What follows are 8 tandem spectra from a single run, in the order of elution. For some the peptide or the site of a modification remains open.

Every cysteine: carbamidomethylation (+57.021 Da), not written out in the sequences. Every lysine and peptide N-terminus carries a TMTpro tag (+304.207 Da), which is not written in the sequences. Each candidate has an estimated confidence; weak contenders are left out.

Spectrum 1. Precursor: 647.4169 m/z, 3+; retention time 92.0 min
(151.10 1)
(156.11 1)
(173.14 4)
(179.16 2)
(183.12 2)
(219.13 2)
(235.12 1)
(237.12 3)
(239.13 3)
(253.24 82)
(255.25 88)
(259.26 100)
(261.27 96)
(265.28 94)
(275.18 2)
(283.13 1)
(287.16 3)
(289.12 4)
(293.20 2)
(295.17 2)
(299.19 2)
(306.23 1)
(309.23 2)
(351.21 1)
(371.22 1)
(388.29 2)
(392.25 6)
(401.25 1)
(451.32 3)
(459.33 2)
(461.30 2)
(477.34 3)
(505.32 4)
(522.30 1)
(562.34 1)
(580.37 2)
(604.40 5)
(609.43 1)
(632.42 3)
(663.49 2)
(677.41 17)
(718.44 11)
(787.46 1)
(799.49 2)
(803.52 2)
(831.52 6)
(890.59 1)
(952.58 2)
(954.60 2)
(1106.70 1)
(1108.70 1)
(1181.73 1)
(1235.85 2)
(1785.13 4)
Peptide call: SIVNIKPEK
P(correct): 0.90
Assigned peaks: b1+ (392.25), y1+ (451.32), a2+ (477.34), y2-H2O+ (562.34), b3+ (604.40), b6++ (632.42), y3+ (677.41), b4+ (718.44), b5+ (831.52)

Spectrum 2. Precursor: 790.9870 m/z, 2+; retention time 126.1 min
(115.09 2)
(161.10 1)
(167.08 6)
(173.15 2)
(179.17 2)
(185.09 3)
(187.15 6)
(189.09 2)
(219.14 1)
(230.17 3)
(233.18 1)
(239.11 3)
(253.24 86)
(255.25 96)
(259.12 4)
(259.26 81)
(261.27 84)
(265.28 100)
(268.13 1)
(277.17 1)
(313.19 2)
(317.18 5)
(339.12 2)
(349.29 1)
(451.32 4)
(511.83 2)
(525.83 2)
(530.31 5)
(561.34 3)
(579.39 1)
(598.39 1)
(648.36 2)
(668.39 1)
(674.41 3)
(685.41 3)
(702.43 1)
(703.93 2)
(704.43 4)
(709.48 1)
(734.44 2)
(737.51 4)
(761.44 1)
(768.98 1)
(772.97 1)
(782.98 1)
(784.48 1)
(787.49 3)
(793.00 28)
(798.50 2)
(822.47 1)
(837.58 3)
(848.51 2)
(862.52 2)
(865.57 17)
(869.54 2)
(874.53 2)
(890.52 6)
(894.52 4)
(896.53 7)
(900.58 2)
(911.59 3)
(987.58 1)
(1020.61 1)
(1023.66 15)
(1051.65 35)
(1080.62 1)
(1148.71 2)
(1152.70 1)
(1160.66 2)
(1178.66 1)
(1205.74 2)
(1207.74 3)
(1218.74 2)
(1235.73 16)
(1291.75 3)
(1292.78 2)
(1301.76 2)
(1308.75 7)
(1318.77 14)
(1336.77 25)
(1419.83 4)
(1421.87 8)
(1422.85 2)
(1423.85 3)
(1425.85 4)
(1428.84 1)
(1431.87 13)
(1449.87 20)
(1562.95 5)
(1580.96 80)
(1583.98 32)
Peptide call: KGAWPSTLL
P(correct): 0.99
Assigned peaks: y5+ (530.31), b1+ (737.51), a3+ (837.58), b3+ (865.57), a4+ (1023.66), b4+ (1051.65), b5+ (1148.71), a6+ (1207.74), b6+ (1235.73), b7-H2O+ (1318.77), b7+ (1336.77), a8+ (1421.87), b8-H2O+ (1431.87), b8+ (1449.87), parent+ (1580.96)

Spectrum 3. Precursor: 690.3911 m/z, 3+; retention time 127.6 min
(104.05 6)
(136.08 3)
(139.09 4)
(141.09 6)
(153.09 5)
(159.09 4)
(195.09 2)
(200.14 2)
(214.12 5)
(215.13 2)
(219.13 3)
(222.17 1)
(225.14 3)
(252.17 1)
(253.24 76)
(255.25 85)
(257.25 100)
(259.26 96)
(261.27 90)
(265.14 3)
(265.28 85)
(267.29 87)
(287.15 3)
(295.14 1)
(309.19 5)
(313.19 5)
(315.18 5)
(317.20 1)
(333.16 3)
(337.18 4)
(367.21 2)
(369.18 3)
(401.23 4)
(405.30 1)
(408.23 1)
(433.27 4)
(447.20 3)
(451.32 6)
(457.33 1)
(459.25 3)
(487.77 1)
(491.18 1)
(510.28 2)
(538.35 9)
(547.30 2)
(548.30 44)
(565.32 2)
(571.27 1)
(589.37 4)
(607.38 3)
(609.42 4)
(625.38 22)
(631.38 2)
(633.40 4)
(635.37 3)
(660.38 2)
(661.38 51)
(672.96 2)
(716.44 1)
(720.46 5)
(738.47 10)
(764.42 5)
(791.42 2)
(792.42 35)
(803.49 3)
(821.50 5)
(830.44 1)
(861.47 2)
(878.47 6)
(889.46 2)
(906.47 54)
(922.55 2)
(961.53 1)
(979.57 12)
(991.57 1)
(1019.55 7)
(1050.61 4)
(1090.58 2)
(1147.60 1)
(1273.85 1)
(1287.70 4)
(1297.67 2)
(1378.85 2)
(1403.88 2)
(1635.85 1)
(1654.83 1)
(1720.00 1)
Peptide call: QDLMNIAGTT(-h2o)LSSK
P(correct): 0.85
Assigned peaks: imm M (104.05), b1+ (433.27), y1+ (451.32), y2+ (538.35), b2+ (548.30), y3+ (625.38), b3+ (661.38), y4-H2O+ (720.46), y4+ (738.47), a4+ (764.42), b4+ (792.42), y5-H2O+ (803.49), y5+ (821.50), a5+ (878.47), b5+ (906.47), y6+ (922.55), y7+ (979.57), b6+ (1019.55), y8+ (1050.61), b7+ (1090.58), b8+ (1147.60)

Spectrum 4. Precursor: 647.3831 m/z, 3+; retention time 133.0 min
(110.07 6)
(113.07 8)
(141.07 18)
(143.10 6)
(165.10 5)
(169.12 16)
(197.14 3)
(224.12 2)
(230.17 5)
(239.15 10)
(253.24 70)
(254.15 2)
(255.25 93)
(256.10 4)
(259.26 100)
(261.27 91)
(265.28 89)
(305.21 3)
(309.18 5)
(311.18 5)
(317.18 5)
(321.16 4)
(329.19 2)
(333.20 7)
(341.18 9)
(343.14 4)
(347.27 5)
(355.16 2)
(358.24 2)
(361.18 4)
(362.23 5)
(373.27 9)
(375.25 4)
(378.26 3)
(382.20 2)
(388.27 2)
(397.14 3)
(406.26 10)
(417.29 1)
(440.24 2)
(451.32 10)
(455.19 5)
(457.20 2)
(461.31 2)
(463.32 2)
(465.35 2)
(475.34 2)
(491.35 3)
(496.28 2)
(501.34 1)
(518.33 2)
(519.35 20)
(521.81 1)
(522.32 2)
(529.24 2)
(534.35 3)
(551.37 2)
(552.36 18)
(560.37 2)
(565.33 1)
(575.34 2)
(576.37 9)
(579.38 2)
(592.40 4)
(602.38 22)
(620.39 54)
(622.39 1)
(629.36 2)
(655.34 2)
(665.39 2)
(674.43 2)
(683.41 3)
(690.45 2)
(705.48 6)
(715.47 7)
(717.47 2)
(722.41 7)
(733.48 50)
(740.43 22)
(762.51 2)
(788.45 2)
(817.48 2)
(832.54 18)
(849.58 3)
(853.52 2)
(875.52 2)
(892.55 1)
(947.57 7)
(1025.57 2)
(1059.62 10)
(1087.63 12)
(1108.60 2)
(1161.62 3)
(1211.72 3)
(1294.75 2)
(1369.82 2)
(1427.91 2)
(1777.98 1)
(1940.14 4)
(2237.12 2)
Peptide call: TLTIVDT(-h2o)GIGMTK
P(correct): 0.45
Not ruled out: TLTLVDT(-h2o)GIGMTK, 0.45
I/L variants: identical fragment masses.
Assigned peaks (best match): int(T(-h2o)GI) (254.15), intact tag (305.21), y3-H2O++ (333.20), int(VDT(-h2o)G) (355.16), a1+ (378.26), b1+ (406.26), y1+ (451.32), a2+ (491.35), b2-H2O+ (501.34), b2+ (519.35), y2+ (552.36), a3+ (592.40), b3-H2O+ (602.38), b3+ (620.39), y3-H2O+ (665.39), y3+ (683.41), a4+ (705.48), b4-H2O+ (715.47), y4-H2O+ (722.41), b4+ (733.48), y4+ (740.43), b5+ (832.54), y5+ (853.52), b6+ (947.57), b8+ (1087.63), y8+ (1108.60), parent+ (1940.14)

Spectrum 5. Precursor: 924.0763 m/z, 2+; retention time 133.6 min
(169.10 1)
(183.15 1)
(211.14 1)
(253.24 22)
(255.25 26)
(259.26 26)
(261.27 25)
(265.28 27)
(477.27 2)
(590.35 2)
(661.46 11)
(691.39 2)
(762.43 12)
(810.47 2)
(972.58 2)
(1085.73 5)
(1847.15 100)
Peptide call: GDITAPLITPLK
P(correct): 0.90
Assigned peaks: b2+ (477.27), b3+ (590.35), y3+ (661.46), b4+ (691.39), b5+ (762.43), b7+ (972.58), y7+ (1085.73), parent+ (1847.15)

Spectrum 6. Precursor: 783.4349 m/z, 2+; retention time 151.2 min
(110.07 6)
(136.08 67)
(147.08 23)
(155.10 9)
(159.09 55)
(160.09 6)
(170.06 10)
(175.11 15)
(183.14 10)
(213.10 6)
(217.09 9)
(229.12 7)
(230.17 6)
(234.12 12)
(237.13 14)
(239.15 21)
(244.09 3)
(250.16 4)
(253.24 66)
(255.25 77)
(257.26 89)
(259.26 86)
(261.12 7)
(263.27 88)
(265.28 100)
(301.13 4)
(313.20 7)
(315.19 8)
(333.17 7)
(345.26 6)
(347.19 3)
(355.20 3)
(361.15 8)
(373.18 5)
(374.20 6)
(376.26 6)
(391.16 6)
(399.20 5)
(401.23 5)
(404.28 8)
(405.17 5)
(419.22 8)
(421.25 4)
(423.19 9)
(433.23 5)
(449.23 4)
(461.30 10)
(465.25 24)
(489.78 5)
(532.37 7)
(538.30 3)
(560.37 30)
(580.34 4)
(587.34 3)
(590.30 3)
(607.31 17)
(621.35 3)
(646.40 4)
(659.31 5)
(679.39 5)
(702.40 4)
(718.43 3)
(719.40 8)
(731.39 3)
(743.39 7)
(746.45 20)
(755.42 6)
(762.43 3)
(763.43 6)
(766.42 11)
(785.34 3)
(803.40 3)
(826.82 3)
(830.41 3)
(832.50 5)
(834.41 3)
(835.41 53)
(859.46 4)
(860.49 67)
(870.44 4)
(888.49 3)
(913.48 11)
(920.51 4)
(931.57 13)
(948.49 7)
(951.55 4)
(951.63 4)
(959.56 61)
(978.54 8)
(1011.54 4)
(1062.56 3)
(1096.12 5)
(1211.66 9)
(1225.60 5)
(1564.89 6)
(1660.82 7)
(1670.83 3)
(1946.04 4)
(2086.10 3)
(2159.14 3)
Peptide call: VGVWNVPYISQ
P(correct): 0.99
Assigned peaks: imm Y (136.08), y1+ (147.08), imm W (159.09), y3+ (347.19), int(PYI) (374.20), b2+ (461.30), b3+ (560.37), b4+ (746.45), y7-NH3+ (803.40), a5+ (832.50), b5+ (860.49), a6+ (931.57), b6+ (959.56)

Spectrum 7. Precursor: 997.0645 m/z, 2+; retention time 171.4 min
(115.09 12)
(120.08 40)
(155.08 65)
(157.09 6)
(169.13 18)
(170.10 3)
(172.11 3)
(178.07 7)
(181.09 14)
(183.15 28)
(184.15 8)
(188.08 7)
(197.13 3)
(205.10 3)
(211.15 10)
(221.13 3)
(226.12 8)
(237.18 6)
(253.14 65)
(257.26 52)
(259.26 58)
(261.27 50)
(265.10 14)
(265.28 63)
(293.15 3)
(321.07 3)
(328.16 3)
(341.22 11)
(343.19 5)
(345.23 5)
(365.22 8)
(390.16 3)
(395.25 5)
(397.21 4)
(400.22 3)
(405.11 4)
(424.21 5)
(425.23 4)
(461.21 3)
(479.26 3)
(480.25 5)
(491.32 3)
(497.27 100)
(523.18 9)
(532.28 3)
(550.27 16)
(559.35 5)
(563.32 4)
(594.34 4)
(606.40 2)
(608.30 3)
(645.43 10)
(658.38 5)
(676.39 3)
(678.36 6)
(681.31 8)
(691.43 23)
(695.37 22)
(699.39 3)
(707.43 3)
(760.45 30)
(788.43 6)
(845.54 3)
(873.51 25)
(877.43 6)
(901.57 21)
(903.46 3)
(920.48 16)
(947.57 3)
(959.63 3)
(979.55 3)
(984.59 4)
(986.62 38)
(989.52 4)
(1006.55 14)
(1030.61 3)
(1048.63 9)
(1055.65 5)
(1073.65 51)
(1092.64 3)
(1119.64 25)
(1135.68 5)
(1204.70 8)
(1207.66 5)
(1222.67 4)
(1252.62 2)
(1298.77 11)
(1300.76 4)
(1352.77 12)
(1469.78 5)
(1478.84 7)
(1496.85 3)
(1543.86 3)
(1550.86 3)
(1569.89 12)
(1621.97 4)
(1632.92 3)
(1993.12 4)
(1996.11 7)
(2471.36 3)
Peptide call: NLLDLLSPQPTPGPLN
P(correct): 0.99
Assigned peaks: y3+ (343.19), y4+ (400.22), y5-NH3+ (480.25), y5+ (497.27), int(PTPGPL) (563.32), b3+ (645.43), y7+ (695.37), b4+ (760.45), y9-NH3+ (903.46), y9+ (920.48), b6+ (986.62), b7-H2O+ (1055.65), b7+ (1073.65), b9+ (1298.77), b11-H2O+ (1478.84), b11+ (1496.85), b13-H2O+ (1632.92), parent+ (1993.12)

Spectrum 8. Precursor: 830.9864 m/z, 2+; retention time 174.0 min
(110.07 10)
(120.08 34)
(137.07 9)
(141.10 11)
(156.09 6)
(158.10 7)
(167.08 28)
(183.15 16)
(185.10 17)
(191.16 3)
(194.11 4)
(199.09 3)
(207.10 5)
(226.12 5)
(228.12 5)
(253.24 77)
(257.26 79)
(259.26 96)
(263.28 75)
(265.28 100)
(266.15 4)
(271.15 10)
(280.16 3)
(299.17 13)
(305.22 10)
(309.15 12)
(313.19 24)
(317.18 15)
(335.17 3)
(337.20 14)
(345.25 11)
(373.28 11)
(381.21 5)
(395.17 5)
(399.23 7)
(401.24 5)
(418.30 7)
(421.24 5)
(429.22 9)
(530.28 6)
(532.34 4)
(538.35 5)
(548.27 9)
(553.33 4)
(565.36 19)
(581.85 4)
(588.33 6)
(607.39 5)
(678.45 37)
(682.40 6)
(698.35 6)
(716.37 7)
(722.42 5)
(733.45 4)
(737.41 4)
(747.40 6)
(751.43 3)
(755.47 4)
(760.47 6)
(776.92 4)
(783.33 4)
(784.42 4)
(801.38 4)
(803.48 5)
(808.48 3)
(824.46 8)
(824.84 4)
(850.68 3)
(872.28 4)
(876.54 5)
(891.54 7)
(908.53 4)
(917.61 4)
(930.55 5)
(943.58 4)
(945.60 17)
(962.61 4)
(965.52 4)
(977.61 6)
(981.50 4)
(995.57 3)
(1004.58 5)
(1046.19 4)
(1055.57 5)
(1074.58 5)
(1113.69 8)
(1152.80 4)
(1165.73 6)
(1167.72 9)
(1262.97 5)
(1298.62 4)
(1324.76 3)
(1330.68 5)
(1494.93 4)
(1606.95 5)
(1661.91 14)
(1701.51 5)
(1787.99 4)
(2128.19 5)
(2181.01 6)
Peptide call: IFIPGLPAPSLTM
P(correct): 0.50
Assigned peaks: imm F (120.08), b1+ (418.30), y5+ (548.27), b2+ (565.36), b3+ (678.45), y7-H2O+ (698.35), y7+ (716.37), a6+ (917.61), b6+ (945.60), b8+ (1113.69)

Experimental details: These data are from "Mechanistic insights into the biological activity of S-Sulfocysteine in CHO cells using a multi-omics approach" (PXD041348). The sample comes from Cricetulus griseus. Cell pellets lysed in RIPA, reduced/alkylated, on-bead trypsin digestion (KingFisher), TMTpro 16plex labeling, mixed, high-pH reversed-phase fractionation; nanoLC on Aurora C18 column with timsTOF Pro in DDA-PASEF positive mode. Proteins were cut into peptides with trypsin. The data come from timsTOF Pro.